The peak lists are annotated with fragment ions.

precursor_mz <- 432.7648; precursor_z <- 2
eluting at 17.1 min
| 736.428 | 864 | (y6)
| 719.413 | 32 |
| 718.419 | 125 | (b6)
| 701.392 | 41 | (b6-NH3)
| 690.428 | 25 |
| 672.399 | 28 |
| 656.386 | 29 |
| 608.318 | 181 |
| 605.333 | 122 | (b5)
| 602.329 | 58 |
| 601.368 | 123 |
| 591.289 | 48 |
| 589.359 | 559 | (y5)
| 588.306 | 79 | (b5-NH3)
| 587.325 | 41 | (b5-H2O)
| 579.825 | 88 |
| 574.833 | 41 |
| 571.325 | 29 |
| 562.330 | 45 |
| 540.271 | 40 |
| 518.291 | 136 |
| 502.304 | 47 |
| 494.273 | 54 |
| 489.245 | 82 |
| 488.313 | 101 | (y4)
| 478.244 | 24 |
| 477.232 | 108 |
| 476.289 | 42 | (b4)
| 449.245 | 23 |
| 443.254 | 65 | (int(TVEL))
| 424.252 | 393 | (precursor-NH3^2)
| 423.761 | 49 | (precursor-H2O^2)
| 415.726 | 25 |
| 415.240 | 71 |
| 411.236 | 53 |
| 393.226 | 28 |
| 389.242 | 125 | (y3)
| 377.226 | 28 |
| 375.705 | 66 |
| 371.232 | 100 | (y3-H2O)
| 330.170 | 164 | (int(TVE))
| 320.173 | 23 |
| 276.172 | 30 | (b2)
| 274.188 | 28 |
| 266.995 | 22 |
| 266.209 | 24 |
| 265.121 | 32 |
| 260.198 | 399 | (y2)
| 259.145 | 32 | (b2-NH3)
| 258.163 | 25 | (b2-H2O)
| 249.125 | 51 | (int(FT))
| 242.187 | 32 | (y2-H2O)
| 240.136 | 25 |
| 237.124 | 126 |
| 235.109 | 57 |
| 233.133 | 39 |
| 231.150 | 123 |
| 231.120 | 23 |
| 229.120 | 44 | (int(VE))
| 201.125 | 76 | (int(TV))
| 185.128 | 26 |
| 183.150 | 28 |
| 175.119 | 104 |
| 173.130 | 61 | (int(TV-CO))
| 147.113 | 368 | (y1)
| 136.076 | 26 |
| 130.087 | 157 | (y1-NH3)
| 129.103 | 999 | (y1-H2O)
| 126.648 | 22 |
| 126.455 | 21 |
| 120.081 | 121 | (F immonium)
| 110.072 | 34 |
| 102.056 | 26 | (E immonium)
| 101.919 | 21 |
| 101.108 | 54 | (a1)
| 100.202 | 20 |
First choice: KFTVELK
Confidence: 0.99
Theoretical neutral mass: 863.5117 Da
Precursor error: +3.9 ppm
Backbone bonds with an ion: 6 of 6
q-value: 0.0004
Order taken from the database: none

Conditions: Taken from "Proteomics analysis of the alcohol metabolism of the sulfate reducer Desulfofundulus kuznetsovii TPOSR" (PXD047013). Species: Desulfofundulus sp. TPOSR. Experimental condition: strain: TPOSR (DSM 110707); genome: GCF_011393055.1; material: cells; treatment: lactate (20 mM) as electron donor; time: mid-exponential phase. Cleavage enzyme: trypsin. Instrument used: Orbitrap Exploris 480. Fragmentation used: HCD.